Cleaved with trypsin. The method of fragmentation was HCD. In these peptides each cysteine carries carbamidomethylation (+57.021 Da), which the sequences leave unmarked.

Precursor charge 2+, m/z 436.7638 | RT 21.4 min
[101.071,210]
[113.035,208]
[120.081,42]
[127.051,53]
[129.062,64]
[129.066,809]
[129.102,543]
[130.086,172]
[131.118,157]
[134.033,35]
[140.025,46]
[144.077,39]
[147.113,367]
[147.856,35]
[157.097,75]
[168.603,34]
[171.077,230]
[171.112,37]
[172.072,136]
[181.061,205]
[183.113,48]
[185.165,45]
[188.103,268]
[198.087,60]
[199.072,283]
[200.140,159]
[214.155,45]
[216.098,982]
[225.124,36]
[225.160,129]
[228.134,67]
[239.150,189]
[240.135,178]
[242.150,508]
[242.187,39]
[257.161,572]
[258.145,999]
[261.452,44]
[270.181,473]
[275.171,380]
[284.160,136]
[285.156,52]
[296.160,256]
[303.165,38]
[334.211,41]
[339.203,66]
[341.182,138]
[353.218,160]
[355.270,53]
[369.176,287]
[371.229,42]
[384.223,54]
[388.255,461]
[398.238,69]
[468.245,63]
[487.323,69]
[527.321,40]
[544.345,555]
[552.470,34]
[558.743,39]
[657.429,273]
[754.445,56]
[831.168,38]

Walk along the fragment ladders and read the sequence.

The neutral mass of the precursor (m/z 436.7638, 2+) is 871.513 Da.

y series (read from the C-terminus; start 19.018, water plus a proton):
y1 147.113: +128.095 = K
y2 275.171: +128.058 = Q
y3 388.255: +113.084 = L/I
y4 487.323: +99.068 = V
y5 544.345: +57.022 = G
y6 657.429: +113.084 = L/I
Going from the last y ion to the whole peptide (MH+): 215.09 = maybe N + T, or Q + S; order not shown

The steps fix <gap 215.09>LGVLQK, where a mass stands for residues that they leave open. I and L are not distinguished.

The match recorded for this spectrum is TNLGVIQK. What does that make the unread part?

The gap of 215.09 is TN, calculated 215.091.
The peptide's calculated mass is 871.513 Da.

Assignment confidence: very high, 99%
Fragment assignments: 258.145 is y2-NH3; 216.098 is b2; 257.161 is y2-H2O; 544.345 is y5; 129.102 is y1-H2O; 242.150 is internal IQ; 270.181 is internal LGV; 388.255 is y3; 275.171 is y2; 147.113 is y1; 369.176 is b4-NH3; 199.072 is b2-NH3; 657.429 is y6; 188.103 is a2; 101.071 is Imm-Q; 130.086 is y1-NH3; 200.140 is internal NL-CO; 157.097 is internal GV; 398.238 is internal GVIQ; 487.323 is y4; 228.134 is internal NL; 468.245 is b5-NH3; 198.087 is b2-H2O; 754.445 is y7-NH3; 384.223 is internal NLGV; 285.156 is internal NLG; 214.155 is internal IQ-CO; 371.229 is y3-NH3; 527.321 is y5-NH3; 171.112 is internal LG